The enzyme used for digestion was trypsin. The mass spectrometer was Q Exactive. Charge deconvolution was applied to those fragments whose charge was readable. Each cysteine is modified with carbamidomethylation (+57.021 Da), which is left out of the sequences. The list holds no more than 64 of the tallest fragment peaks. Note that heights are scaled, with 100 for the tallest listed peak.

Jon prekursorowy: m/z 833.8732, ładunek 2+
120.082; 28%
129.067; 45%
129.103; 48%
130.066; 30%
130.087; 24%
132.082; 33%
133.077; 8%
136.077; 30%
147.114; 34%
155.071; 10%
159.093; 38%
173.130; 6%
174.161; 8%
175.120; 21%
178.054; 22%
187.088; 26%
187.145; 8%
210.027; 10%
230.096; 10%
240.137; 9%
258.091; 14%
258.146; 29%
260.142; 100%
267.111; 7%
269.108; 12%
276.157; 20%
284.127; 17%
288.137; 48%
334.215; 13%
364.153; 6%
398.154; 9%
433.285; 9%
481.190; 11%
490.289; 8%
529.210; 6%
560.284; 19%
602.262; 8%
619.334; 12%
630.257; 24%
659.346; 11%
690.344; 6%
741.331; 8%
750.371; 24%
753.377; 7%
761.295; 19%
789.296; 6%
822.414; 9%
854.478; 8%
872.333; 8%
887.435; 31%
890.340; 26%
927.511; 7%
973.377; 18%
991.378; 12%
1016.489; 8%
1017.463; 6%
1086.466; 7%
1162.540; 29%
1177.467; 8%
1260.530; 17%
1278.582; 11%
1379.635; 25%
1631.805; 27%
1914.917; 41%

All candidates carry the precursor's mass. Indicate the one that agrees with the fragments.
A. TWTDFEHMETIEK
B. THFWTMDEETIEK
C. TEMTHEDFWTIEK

Which one? A, TWTDFEHMETIEK. Matches (b and y ions) = 11 for A, 5 for B and 5 for C.

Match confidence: confident
Peak labels:
- y1 +K, 147.114
- y2 +E, 276.157
- y4 +TI, 490.289
- y5 +E, 619.334
- y6 +M, 750.371
- y7 +H, 887.435
- y8 +E, 1016.489
- y10 +DF, 1278.582
- y11 +T, 1379.635
- b2 +TW, 288.137
- b9, 1177.467
- y1-H2O, 129.103
- y1-NH3, 130.087
- y2-H2O, 258.146
- a2, 260.142
- internal TDF, 364.153
- internal EHM, 398.154
- internal DFEH, 529.210
- immonium F, 120.082
- immonium W, 159.093